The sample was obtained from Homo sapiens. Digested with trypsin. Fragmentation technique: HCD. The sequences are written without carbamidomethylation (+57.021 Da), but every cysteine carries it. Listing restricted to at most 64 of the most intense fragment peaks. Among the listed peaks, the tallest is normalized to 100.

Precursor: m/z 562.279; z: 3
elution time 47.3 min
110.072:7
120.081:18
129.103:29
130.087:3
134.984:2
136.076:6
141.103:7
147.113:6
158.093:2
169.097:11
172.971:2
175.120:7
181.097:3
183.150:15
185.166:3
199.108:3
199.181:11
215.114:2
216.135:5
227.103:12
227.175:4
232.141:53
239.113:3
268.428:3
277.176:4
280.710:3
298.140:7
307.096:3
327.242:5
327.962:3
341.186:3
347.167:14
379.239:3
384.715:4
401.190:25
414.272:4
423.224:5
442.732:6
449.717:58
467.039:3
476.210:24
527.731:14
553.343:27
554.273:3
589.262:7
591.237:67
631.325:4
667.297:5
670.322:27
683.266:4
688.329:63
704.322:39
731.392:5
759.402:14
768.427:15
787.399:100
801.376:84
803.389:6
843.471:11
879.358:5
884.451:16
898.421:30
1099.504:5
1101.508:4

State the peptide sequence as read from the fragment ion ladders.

Precursor (3+) at m/z 562.279: neutral mass 1683.815 Da.

The y series is read from the C-terminus and starts from water plus a proton (19.018):
y1 175.120: +156.102 = R
y2 232.141: +57.021 = G
y3 347.167: +115.026 = D
y4 476.210: +129.043 = E
y5 591.237: +115.027 = D
y6 704.322: +113.085 = L/I
y7 801.376: +97.054 = P
y8 898.421: +97.045 = P
From the end of the y ladder to the whole peptide (MH+): 786.40 = a gap, left open

b-ion ladder, read starting at the N-terminus, from a single proton (1.007):
b(n) 589.262: +588.255 = a gap, left open
b(n) 688.329: +99.067 = V
b(n) 787.399: +99.070 = V
b(n) 884.451: +97.052 = P

Together the steps give [588.255 Da]VVPPLDEDGR, with each open stretch written as its mass. Read L as L or I.

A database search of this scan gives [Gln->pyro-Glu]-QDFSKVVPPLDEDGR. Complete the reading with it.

The gap of 588.255 is [Gln->pyro-Glu]-QDFSK, calculated 588.254.
The peptide's calculated mass is 1683.810 Da.

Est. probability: 99%
Ions assigned: 175.120 y1, 232.141 y2, 347.167 y3, 476.210 y4, 591.237 y5, 704.322 y6, 801.376 y7, 401.190 y7²⁺, 898.421 y8, 449.717 y8²⁺, 589.262 b5, 688.329 b6, 787.399 b7, 884.451 b8, 442.732 b8²⁺, 158.093 y1-NH3, 215.114 y2-NH3, 670.322 b6-H2O, 759.402 a7, 216.135 internal SK, 327.242 internal KVV, 414.272 internal SKVV, 423.224 internal PPLD, 667.297 internal PPLDED, 120.081 immonium F